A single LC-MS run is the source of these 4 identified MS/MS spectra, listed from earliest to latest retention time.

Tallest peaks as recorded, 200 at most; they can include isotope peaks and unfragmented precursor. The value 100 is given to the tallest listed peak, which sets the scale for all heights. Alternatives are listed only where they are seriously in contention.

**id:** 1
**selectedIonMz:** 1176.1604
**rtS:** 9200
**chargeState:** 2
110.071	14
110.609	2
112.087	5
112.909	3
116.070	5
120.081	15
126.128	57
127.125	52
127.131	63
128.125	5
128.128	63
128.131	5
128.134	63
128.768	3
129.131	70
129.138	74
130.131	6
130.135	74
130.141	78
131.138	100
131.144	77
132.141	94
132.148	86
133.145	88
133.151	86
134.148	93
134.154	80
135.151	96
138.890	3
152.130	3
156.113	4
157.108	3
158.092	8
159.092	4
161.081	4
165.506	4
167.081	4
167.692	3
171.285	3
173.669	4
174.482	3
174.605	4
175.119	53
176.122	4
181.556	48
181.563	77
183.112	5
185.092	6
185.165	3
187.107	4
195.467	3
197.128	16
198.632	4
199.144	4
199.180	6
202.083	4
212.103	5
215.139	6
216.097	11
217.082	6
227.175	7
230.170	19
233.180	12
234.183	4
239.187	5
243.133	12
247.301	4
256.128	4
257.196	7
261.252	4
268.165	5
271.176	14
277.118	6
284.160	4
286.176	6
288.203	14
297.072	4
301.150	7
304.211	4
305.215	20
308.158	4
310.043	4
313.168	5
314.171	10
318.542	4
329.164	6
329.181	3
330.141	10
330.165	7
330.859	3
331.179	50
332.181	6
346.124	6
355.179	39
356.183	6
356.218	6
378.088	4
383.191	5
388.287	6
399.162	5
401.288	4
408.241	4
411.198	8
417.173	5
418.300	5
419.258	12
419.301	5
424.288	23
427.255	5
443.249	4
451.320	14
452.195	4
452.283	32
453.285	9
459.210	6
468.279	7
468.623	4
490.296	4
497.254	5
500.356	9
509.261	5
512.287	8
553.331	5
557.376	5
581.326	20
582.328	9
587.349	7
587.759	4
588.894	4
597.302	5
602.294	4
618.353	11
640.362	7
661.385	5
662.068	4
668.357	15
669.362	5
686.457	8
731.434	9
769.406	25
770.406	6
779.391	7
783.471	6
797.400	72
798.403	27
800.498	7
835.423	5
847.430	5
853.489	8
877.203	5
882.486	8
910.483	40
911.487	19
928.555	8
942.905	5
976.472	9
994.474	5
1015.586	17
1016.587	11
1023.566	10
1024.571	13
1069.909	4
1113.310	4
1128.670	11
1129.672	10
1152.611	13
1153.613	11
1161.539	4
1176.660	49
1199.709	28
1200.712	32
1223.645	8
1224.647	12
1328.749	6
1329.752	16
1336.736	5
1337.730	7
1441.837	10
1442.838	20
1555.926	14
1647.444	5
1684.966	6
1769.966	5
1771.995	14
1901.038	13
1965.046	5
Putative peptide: [+304.2071]-FESEILEAISQNSVVIIR (0.99)
Intensity explained: 71%; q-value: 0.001; Protein match: ATP-dependent RNA helicase A (DHX9, Q08211); Observed mass: 2350.306 Da
Annotation:
- 175.119: y1
- 288.203: y2
- 401.288: y3
- 500.356: y4
- 686.457: y6
- 800.498: y7
- 928.555: y8
- 1015.586: y9
- 1128.670: y10
- 1199.709: y11
- 1328.749: y12
- 1441.837: y13
- 452.283: b1
- 581.326: b2
- 668.357: b3
- 797.400: b4
- 910.483: b5
- 1023.566: b6
- 1152.611: b7
- 1223.645: b8
- 1336.736: b9
- 157.108: y1-H2O
- 158.092: y1-NH3
- 271.176: y2-NH3
- 783.471: y7-NH3
- 779.391: b4-H2O
- 424.288: a1
- 553.331: a2
- 640.362: a3
- 769.406: a4
- 882.486: a5
- 268.165: int SVV-H2O
- 286.176: int SVV
- 301.150: int NSV
- 314.171: int LEA
- 329.181: int ISQ
- 330.141: int SQN
- 330.165: int SEI
- 346.124: int ESE
- 356.218: int EIL
- 417.173: int SQNS
- 427.255: int ILEA
- 443.249: int SEIL
- 459.210: int ESEI
- 112.087: immonium R-NH3
- 120.081: immonium F
- 305.215: whole tag
- 126.128: tag reporter
- 127.125: tag reporter
- 127.131: tag reporter
- 128.125: tag reporter
- 128.128: tag reporter
- 128.131: tag reporter
- 128.134: tag reporter
- 129.131: tag reporter
- 129.138: tag reporter
- 130.131: tag reporter
- 130.135: tag reporter
- 130.141: tag reporter
- 131.138: tag reporter
- 131.144: tag reporter
- 132.141: tag reporter
- 132.148: tag reporter
- 133.145: tag reporter
- 133.151: tag reporter
- 134.148: tag reporter
- 134.154: tag reporter
- 135.151: tag reporter
- 176.122: y1+i
- 453.285: b1+i
- 582.328: b2+i
- 669.362: b3+i
- 770.406: a4+i
- 798.403: b4+i
- 911.487: b5+i
- 1016.587: y9+i
- 1024.571: b6+i
- 1129.672: y10+i
- 1153.613: b7+i
- 1200.712: y11+i
- 1337.730: b9+i

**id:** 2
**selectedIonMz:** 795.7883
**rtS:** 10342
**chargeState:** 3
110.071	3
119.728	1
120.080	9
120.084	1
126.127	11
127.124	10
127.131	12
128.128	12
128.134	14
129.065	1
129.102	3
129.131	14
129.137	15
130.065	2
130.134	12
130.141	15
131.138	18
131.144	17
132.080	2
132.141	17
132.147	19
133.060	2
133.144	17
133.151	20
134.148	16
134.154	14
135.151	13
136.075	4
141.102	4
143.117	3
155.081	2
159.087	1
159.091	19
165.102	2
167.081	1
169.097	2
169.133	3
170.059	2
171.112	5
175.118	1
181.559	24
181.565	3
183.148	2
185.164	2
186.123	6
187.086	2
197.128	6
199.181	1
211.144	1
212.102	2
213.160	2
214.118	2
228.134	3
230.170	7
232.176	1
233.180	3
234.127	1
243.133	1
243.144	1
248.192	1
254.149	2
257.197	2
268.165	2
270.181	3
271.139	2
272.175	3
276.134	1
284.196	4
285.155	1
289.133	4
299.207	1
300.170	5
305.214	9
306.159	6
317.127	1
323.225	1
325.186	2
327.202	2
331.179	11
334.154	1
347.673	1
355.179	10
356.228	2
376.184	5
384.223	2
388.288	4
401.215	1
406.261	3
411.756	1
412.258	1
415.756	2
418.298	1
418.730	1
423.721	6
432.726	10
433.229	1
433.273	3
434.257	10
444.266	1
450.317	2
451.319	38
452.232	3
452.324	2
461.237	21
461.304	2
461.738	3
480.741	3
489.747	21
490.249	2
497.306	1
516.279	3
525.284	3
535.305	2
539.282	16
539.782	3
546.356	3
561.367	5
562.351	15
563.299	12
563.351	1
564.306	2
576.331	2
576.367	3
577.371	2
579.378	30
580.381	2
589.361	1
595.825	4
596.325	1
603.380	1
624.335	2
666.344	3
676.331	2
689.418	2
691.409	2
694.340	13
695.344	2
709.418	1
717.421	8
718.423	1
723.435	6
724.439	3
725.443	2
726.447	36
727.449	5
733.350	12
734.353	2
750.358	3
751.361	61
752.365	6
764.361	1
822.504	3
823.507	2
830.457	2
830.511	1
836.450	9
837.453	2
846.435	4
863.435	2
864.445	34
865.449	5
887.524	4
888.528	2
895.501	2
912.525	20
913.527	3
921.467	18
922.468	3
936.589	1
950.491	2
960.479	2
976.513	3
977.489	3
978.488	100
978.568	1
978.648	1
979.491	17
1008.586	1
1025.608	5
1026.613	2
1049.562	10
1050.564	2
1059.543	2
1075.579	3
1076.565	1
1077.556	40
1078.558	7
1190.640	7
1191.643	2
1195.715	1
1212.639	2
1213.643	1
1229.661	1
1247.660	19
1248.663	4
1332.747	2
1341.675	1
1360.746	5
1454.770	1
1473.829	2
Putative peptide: [+304.2071]-EEMGIGGVLGLLWFQK[+304.2071] (0.99)
Intensity explained: 73%; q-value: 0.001; Protein match: ATP-citrate synthase (ACLY, P53396); Observed mass: 2384.343 Da
Annotation:
- 451.319: y1
- 579.378: y2
- 726.447: y3
- 912.525: y4
- 1025.608: y5
- 1195.715: y7
- 434.257: b1
- 563.299: b2
- 694.340: b3
- 751.361: b4
- 864.445: b5
- 921.467: b6
- 978.488: b7
- 1077.556: b8
- 1190.640: b9
- 1247.660: b10
- 1360.746: b11
- 1473.829: b12
- 561.367: y2-H2O
- 562.351: y2-NH3
- 709.418: y3-NH3
- 895.501: y4-NH3
- 1008.586: y5-NH3
- 676.331: b3-H2O
- 733.350: b4-H2O
- 846.435: b5-H2O
- 960.479: b7-H2O
- 1059.543: b8-H2O
- 1229.661: b10-H2O
- 406.261: a1
- 535.305: a2
- 666.344: a3
- 836.450: a5
- 950.491: a7
- 1049.562: a8
- 1332.747: a11
- 143.117: int GI-CO
- 171.112: int GI
- 185.164: int VL-CO
- 213.160: int VL
- 214.118: int GGV
- 228.134: int GIG
- 270.181: int GVL
- 272.175: int LW-CO
- 276.134: int FQ
- 284.196: int LGL
- 285.155: int GIGG
- 300.170: int LW
- 306.159: int WF-CO
- 327.202: int IGGV
- 334.154: int WF
- 120.080: immonium F
- 159.091: immonium W
- 305.214: whole tag
- 126.127: tag reporter
- 127.124: tag reporter
- 127.131: tag reporter
- 128.128: tag reporter
- 128.134: tag reporter
- 129.131: tag reporter
- 129.137: tag reporter
- 130.134: tag reporter
- 130.141: tag reporter
- 131.138: tag reporter
- 131.144: tag reporter
- 132.141: tag reporter
- 132.147: tag reporter
- 133.144: tag reporter
- 133.151: tag reporter
- 134.148: tag reporter
- 134.154: tag reporter
- 135.151: tag reporter
- 452.324: y1+i
- 563.351: y2-NH3+i
- 564.306: b2+i
- 580.381: y2+i
- 695.344: b3+i
- 727.449: y3+i
- 734.353: b4-H2O+i
- 752.365: b4+i
- 837.453: a5+i
- 865.449: b5+i
- 913.527: y4+i
- 922.468: b6+i
- 979.491: b7+i
- 1026.613: y5+i
- 1050.564: a8+i
- 1078.558: b8+i
- 1191.643: b9+i
- 1248.663: b10+i

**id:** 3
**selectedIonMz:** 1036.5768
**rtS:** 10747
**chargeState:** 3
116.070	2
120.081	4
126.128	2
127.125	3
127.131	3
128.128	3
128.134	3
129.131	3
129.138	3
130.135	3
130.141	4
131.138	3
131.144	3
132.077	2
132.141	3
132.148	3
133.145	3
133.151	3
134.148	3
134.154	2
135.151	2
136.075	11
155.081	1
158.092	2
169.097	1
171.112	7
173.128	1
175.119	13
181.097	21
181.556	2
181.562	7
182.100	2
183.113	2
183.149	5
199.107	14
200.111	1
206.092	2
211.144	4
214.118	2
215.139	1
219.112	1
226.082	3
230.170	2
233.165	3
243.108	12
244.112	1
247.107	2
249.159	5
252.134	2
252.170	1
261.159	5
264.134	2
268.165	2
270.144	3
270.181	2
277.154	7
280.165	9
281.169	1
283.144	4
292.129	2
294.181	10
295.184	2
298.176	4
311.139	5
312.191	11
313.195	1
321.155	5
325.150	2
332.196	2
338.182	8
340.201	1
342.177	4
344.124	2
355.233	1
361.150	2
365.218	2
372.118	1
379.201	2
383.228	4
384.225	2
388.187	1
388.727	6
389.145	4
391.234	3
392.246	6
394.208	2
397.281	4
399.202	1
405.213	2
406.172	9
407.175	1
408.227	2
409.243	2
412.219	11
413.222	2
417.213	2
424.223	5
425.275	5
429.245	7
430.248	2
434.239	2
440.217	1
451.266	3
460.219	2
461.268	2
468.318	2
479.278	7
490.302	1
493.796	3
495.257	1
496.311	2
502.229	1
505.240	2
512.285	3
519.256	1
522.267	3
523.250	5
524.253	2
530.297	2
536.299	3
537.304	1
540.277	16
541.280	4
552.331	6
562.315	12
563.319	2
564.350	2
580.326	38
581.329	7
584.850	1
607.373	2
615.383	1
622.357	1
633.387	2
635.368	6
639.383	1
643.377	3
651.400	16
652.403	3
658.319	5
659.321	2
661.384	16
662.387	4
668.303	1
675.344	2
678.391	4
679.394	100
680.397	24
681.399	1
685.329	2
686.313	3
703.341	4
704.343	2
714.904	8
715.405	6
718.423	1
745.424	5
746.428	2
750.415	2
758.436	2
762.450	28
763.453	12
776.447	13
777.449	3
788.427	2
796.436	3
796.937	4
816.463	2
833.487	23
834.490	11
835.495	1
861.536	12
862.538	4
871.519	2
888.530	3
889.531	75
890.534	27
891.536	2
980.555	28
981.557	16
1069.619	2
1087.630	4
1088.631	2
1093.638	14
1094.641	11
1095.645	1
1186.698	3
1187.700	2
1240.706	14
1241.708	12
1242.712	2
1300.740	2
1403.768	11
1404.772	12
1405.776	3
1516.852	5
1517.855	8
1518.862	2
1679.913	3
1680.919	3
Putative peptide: [+304.2071]-SSTVPIPTVNQYLYFLFAPTLIYR (0.99)
Intensity explained: 85%; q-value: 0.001; Protein match: Sterol O-acyltransferase 1 (SOAT1, P35610); Observed mass: 3106.709 Da
Annotation:
- 175.119: y1
- 338.182: y2
- 451.266: y3
- 564.350: y4
- 762.450: y6
- 833.487: y7
- 980.555: y8
- 1093.638: y9
- 1240.706: y10
- 1403.768: y11
- 1516.852: y12
- 1679.913: y13
- 392.246: b1
- 479.278: b2
- 580.326: b3
- 679.394: b4
- 776.447: b5
- 889.531: b6
- 1087.630: b8
- 1186.698: b9
- 1300.740: b10
- 158.092: y1-NH3
- 321.155: y2-NH3
- 434.239: y3-NH3
- 745.424: y6-NH3
- 816.463: y7-NH3
- 750.415: y12-NH3²⁺
- 461.268: b2-H2O
- 562.315: b3-H2O
- 661.384: b4-H2O
- 758.436: b5-H2O
- 871.519: b6-H2O
- 1069.619: b8-H2O
- 552.331: a3
- 651.400: a4
- 861.536: a6
- 169.097: int AP
- 171.112: int PT-CO
- 181.097: int PT-H2O
- 183.149: int PI-CO
- 199.107: int PT
- 211.144: int PI
- 214.118: int VN
- 215.139: int TL
- 219.112: int FA
- 233.165: int FL-CO
- 243.108: int NQ
- 249.159: int YL-CO
- 252.134: int APT-H2O
- 261.159: int FL
- 264.134: int QY-CO
- 270.144: int APT
- 277.154: int YL
- 280.165: int TVP-H2O
- 283.144: int YF-CO
- 292.129: int QY
- 294.181: int IPT-H2O
- 298.176: int TVP
- 311.139: int YF
- 312.191: int IPT
- 332.196: int LFA
- 342.177: int VNQ
- 383.228: int APTL
- 405.213: int QYL
- 406.172: int NQY
- 408.227: int FLF
- 409.243: int PIPT
- 412.219: int PTVN
- 417.213: int FAPT
- 424.223: int LYF
- 425.275: int PTLI
- 440.217: int YLY
- 505.240: int VNQY
- 519.256: int NQYL
- 537.304: int LYFL
- 540.277: int PTVNQ
- 622.357: int PIPTVN
- 703.341: int PTVNQY
- 120.081: immonium F
- 136.075: immonium Y
- 126.128: tag reporter
- 127.125: tag reporter
- 127.131: tag reporter
- 128.128: tag reporter
- 128.134: tag reporter
- 129.131: tag reporter
- 129.138: tag reporter
- 130.135: tag reporter
- 130.141: tag reporter
- 131.138: tag reporter
- 131.144: tag reporter
- 132.141: tag reporter
- 132.148: tag reporter
- 133.145: tag reporter
- 133.151: tag reporter
- 134.148: tag reporter
- 134.154: tag reporter
- 135.151: tag reporter
- 182.100: int PT-H2O+i
- 200.111: int PT+i
- 244.112: int NQ+i
- 281.169: int TVP-H2O+i
- 295.184: int IPT-H2O+i
- 313.195: int IPT+i
- 407.175: int NQY+i
- 413.222: int PTVN+i
- 541.280: int PTVNQ+i
- 563.319: b3-H2O+i
- 581.329: b3+i
- 652.403: a4+i
- 662.387: b4-H2O+i
- 680.397: b4+i
- 681.399: b4+2i
- 704.343: int PTVNQY+i
- 746.428: y6-NH3+i
- 763.453: y6+i
- 777.449: b5+i
- 834.490: y7+i
- 835.495: y7+2i
- 862.538: a6+i
- 890.534: b6+i
- 891.536: b6+2i
- 981.557: y8+i
- 1088.631: b8+i
- 1094.641: y9+i
- 1095.645: y9+2i
- 1187.700: b9+i
- 1241.708: y10+i
- 1242.712: y10+2i
- 1404.772: y11+i
- 1405.776: y11+2i
- 1517.855: y12+i
- 1518.862: y12+2i
- 1680.919: y13+i

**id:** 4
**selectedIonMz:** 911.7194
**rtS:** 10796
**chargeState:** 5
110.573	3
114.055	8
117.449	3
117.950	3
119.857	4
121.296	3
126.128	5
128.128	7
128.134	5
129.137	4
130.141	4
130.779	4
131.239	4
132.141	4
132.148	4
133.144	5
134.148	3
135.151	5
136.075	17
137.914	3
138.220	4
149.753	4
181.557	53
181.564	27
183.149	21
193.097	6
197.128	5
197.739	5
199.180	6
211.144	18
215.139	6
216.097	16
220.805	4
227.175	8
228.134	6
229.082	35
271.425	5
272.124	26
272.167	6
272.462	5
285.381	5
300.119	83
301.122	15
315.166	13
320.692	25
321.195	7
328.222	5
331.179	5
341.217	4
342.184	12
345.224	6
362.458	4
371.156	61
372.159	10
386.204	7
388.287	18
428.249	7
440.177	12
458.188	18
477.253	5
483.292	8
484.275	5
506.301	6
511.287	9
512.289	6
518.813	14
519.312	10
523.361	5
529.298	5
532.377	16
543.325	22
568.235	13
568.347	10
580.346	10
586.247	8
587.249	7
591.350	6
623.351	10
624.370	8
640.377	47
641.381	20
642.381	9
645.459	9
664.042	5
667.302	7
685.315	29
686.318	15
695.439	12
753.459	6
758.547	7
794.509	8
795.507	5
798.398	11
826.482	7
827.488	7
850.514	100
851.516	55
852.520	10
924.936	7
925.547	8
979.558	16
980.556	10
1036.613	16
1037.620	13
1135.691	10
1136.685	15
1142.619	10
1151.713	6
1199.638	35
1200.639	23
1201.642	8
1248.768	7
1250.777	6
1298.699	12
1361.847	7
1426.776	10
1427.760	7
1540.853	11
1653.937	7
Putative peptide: [+42.0106]-ADAASQVLLGSGLTILSQPLMYVK[+304.2071]VLIQVGYEPLPPTIGR (0.90)
Intensity explained: 74%; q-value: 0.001; Protein match: Mitochondrial carrier homolog 2 (MTCH2, Q9Y6C9); Observed mass: 4553.561 Da
Annotation:
- 345.224: y3
- 543.325: y5
- 272.167: y5²⁺
- 640.377: y6
- 320.692: y6²⁺
- 753.459: y7
- 850.514: y8
- 979.558: y9
- 1142.619: y10
- 1199.638: y11
- 1298.699: y12
- 1426.776: y13
- 114.055: b1
- 229.082: b2
- 300.119: b3
- 371.156: b4
- 458.188: b5
- 586.247: b6
- 685.315: b7
- 798.398: b8
- 623.351: y6-NH3
- 440.177: b5-H2O
- 568.235: b6-H2O
- 667.302: b7-H2O
- 272.124: a3
- 183.149: int PL-CO
- 197.128: int LT-H2O
- 199.180: int LL-CO
- 211.144: int PL
- 215.139: int LT
- 216.097: int SQ
- 227.175: int LL
- 228.134: int QV
- 315.166: int SQV
- 328.222: int LTI
- 341.217: int QVL
- 342.184: int PLM
- 386.204: int ASQV
- 428.249: int SQVL
- 532.377: int VK[+304.2071]
- 645.459: int K[+304.2071]VL
- 695.439: int YVK[+304.2071]
- 758.547: int K[+304.2071]VLI
- 794.509: int YVK[+304.2071]V
- 826.482: int MYVK[+304.2071]
- 1036.613: int PLMYVK[+304.2071]
- 136.075: immonium Y
- 126.128: tag reporter
- 128.128: tag reporter
- 128.134: tag reporter
- 129.137: tag reporter
- 130.141: tag reporter
- 132.141: tag reporter
- 132.148: tag reporter
- 133.144: tag reporter
- 134.148: tag reporter
- 135.151: tag reporter
- 301.122: b3+i
- 321.195: y6²⁺+i
- 372.159: b4+i
- 641.381: y6+i
- 642.381: y6+2i
- 686.318: b7+i
- 795.507: int YVK[+304.2071]V+i
- 827.488: int MYVK[+304.2071]+i
- 851.516: y8+i
- 852.520: y8+2i
- 980.556: y9+i
- 1037.620: int PLMYVK[+304.2071]+i
- 1200.639: y11+i
- 1201.642: y11+2i

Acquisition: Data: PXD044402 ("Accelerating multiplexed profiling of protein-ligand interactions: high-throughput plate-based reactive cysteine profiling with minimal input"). Species: Homo sapiens. Sample details: strain: HEK293T; material: cell lysate; extract: DBIA-labelled cysteine peptides, streptavidin enrichment. The sample was digested using trypsin. The mass spectrometer used was Orbitrap Eclipse, with HCD as the fragmentation method.